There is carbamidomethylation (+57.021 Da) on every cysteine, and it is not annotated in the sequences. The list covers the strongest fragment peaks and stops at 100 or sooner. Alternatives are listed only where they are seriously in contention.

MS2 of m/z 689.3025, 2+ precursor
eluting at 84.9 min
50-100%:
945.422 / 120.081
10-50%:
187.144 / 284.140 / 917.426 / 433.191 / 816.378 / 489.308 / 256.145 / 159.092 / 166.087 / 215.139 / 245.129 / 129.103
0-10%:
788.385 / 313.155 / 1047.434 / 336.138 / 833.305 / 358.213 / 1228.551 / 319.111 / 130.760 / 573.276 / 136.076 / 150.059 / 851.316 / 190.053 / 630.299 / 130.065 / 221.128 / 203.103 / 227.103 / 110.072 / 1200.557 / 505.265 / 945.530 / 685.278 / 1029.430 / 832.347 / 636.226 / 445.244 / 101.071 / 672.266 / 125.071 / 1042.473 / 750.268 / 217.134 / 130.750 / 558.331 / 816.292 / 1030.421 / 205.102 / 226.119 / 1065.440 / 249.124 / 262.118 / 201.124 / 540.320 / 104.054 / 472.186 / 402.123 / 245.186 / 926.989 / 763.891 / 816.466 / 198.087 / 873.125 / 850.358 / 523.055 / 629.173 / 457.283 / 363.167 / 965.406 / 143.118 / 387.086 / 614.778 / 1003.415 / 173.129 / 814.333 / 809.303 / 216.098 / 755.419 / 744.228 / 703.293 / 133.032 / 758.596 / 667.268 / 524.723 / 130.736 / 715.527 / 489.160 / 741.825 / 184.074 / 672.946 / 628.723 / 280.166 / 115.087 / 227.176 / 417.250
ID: RTWEGWEPWM
Confidence: high, 90%
Chemical formula: C65H84N16O16S; Theoretical neutral mass: 1376.5972 Da; Mass error: -4.9 ppm; Bonds covered: 6 of 9; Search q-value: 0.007
Fragment matches: [(945.422, "b7"), (917.426, "a7"), (433.191, "y3"), (816.378, "b6"), (159.092, "imm. W"), (788.385, "a6"), (336.138, "y2"), (1228.551, "b9"), (573.276, "b4"), (150.059, "y1"), (630.299, "b5"), (1200.557, "a9"), (1042.473, "b8"), (104.054, "imm. M"), (614.778, "b9(2+)")]

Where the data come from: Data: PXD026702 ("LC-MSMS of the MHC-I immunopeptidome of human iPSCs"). The sample is from Homo sapiens. Conditions of this sample: strain: Fibro-iPSC; material: cells; treatment: untreated; extract: MHC class I immunoprecipitation (W6/32). The peptides were analyzed without enzymatic digestion. The instrument was Q Exactive HF.